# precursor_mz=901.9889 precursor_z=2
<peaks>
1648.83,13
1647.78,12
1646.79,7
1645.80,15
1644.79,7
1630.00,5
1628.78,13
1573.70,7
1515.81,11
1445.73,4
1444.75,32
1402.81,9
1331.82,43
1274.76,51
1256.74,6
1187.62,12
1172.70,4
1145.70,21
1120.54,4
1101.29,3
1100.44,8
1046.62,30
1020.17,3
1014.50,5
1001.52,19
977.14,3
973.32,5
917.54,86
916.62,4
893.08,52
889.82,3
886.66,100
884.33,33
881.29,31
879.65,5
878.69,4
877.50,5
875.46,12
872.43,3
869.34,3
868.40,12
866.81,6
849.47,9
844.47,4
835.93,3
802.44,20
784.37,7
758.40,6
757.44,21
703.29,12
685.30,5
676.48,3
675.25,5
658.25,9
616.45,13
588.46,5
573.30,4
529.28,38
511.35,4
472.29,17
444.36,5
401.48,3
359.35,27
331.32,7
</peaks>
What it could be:
1) [TMT6plex]-ELGSSVDEVEQLIR | confident
PTMs: a TMT 6/10/11-plex tag on the N-terminus | Calculated monoisotopic mass: 1801.9624 Da | Precursor mass error: +0.4 ppm | Share of listed intensity explained: 75% | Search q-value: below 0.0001 | Source protein: Spectrin beta chain (Sptbn4, Q8VIE5) | Residues: 2071-2084 | Protein's organism: Mus musculus | Observed mass: 1801.963 Da | Order not shown by the fragments: E10-Q11
Identified fragments: a_1 = 331.32 | b_1 = 359.35 | y_3 = 401.48 | a_2 = 444.36 | b_2 = 472.29 | y_4 or b_3 = 529.28 | a_4 = 588.46 | b_4 = 616.45 | y_5 = 658.25 | a_5 = 675.25 | b_5-H2O = 685.30 | b_5 = 703.29 | y_6 = 757.44 | y_6+i = 758.40 | b_6-H2O = 784.37 | b_6 = 802.44 | y_7-H2O = 868.40 | y_7-H2O+i = 869.34 | y_7 = 886.66 | p-H2O^2 = 893.08 | b_7 = 917.54 | y_8 = 1001.52 | b_8 = 1046.62 | y_9 = 1100.44 | y_9+i = 1101.29 | b_9 = 1145.70 | y_10 = 1187.62 | y_11 = 1274.76 | y_12 = 1331.82 | b_11 = 1402.81 | y_13 = 1444.75 | y_13+i = 1445.73 | b_12 = 1515.81 | b_13 = 1628.78

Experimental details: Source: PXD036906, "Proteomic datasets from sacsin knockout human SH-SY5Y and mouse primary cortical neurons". Species sampled: Mus musculus. Peptides were produced with trypsin as the protease. Fragmented using CID. Fragment tolerance: 0.5 m/z.